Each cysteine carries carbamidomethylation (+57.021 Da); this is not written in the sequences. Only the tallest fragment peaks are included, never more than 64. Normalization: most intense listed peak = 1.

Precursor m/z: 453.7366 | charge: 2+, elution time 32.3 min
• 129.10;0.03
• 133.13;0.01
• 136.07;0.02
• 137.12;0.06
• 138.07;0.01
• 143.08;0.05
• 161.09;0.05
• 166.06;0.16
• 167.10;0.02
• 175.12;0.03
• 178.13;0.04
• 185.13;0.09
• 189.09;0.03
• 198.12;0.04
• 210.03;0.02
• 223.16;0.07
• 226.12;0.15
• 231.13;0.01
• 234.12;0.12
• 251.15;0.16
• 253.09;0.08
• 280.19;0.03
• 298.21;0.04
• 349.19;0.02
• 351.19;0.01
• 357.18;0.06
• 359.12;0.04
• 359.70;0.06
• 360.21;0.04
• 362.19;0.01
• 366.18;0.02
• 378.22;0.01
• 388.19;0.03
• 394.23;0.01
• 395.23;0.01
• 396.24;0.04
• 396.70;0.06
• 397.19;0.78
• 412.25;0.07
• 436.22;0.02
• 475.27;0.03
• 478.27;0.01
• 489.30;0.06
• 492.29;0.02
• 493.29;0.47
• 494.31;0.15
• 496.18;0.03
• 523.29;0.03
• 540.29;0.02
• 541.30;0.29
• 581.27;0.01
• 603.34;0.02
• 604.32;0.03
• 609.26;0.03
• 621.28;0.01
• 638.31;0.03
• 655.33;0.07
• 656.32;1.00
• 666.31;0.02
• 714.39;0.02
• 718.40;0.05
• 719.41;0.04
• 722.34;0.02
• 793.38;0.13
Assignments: y1 +R[Label:13C(6)15N(4)] 185.13, y2 +L 298.21, y3 +N 412.25, y4 +E 541.30, y5 +D 656.32, y6 +H 793.38, y6++ 397.19, b2 +IH 251.15, b3 +D 366.18, b5 +EN 609.26, b6 +L 722.34, y3-NH3 395.23, y4-H2O 523.29, y5-H2O 638.31, y6-H2O++ 388.19, a2 223.16, a5 581.27, int HD 253.09, int ENL 357.18, int DEN 359.12, int HDEN 496.18
Potential peptides:
#1 IHDENLR[Label:13C(6)15N(4)] | 99%
Mods: a heavy SILAC label on R7
Formula: C31[13C]6H61N9[15N]4O13
Calculated monoisotopic mass: 905.4594 Da
Bonds covered: 6 of 6
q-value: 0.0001
Source protein: Luc7-like protein 3 (LUC7L3, O95232)
Position in protein: 61-67
Protein's organism: Homo sapiens
Precursor neutral mass: 905.459 Da
Residues whose order the peaks leave open: none

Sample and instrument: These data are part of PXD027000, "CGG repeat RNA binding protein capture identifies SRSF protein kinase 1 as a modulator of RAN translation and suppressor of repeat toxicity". The sample was obtained from Homo sapiens. Experimental condition: strain: HEK293T; material: cells; extract: FLAG pull-down of PP7-tagged RNA. Digestion protease: trypsin. MS2 spectra: HCD, acquired on Orbitrap Fusion.